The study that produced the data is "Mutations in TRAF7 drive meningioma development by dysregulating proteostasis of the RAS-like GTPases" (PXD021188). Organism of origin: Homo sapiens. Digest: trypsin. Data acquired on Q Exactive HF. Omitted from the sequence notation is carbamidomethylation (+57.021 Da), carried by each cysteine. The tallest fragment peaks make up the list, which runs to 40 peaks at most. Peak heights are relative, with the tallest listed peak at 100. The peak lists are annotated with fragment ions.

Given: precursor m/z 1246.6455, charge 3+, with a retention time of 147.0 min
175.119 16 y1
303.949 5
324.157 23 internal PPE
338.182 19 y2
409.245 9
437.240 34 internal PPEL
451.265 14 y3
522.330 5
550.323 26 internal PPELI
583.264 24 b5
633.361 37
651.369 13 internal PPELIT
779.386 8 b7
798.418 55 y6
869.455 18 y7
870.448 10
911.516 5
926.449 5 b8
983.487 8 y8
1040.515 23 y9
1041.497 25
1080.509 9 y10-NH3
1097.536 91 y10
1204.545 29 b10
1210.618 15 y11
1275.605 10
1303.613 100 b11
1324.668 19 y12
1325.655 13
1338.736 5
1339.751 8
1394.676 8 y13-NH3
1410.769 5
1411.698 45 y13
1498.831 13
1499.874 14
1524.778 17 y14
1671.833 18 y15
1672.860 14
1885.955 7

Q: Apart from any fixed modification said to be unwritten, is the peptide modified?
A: None to report.

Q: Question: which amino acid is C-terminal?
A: Arginine, written R.

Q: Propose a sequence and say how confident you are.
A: VSVHCPVFDYVPPELITLFISNIGGNAPSYIYR - 99%

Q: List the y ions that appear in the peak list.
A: y1, y2, y3, y6, y7, y8, y9, y10, y11, y12, y13, y14 and y15.

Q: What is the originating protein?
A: Translation initiation factor eIF2B subunit beta (EIF2B2, P49770), residues 306 to 338.

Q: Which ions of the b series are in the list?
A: b5, b7, b8, b10 and b11.

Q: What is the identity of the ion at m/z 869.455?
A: m/z 869.455 = y7; the last 7 residues (APSYIYR), charge 1+.